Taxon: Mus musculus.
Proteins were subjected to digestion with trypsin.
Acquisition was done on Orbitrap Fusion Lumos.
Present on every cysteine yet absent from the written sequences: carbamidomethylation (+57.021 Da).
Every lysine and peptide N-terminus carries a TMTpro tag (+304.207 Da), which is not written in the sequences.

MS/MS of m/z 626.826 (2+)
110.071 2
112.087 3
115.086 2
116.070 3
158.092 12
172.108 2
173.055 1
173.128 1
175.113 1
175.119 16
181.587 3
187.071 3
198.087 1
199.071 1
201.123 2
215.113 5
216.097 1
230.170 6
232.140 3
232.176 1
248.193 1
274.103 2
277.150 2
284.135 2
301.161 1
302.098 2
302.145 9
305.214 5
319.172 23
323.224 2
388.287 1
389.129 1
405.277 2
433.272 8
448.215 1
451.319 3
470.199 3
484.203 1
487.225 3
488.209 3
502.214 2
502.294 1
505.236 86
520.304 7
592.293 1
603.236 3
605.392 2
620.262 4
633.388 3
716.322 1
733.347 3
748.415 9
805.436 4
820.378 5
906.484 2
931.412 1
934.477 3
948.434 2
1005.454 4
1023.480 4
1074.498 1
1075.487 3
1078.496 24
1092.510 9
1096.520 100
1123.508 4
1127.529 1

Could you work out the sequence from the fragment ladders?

The 2+ precursor at m/z 626.826 corresponds to a neutral mass of 1251.637 Da.

Series: y; read from: C-terminus; start: water plus a proton (19.018):
y1 175.119: +156.101 = R
y2 232.140: +57.021 = G
y3 319.172: +87.032 = S
y4 448.215: +129.043 = E
y5 505.236: +57.021 = G
y6 620.262: +115.026 = D
y7 733.347: +113.085 = L/I
y8 820.378: +87.031 = S
Gap between the last y ion and the whole peptide (MH+): 432.27 = Q with the terminal +304.21

Start at 1.007 (a proton) and follow the b series from the N-terminus:
b1 433.272: +432.265 = Q with the terminal +304.21
b2 520.304: +87.032 = S
b3 633.388: +113.084 = L/I
b4 748.415: +115.027 = D
b5 805.436: +57.021 = G
b6 934.477: +129.041 = E
Last b ion to whole peptide (MH+, less water): 300.16 = residues left unassigned

It matches QSLDGESGR, which is 1251.638 Da by calculation. The masses do not tell L from I, so that choice is not read from the ladders.

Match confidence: firm, 99%
Fragment ions: 175.119 -> y1, 232.140 -> y2, 319.172 -> y3, 448.215 -> y4, 505.236 -> y5, 620.262 -> y6, 733.347 -> y7, 820.378 -> y8, 433.272 -> b1, 520.304 -> b2, 633.388 -> b3, 748.415 -> b4, 805.436 -> b5, 934.477 -> b6, 158.092 -> y1-NH3, 215.113 -> y2-NH3, 301.161 -> y3-H2O, 302.145 -> y3-NH3, 216.097 -> y4-NH3(2+), 487.225 -> y5-H2O, 488.209 -> y5-NH3, 603.236 -> y6-NH3, 716.322 -> y7-NH3, 502.294 -> b2-H2O, 405.277 -> a1, 605.392 -> a3, 906.484 -> a6, 173.055 -> int DG, 173.128 -> int SL-CO, 187.071 -> int GE, 201.123 -> int SL, 274.103 -> int GES, 302.098 -> int DGE, 389.129 -> int DGES, 112.087 -> imm(R-NH3), 305.214 -> cleaved tag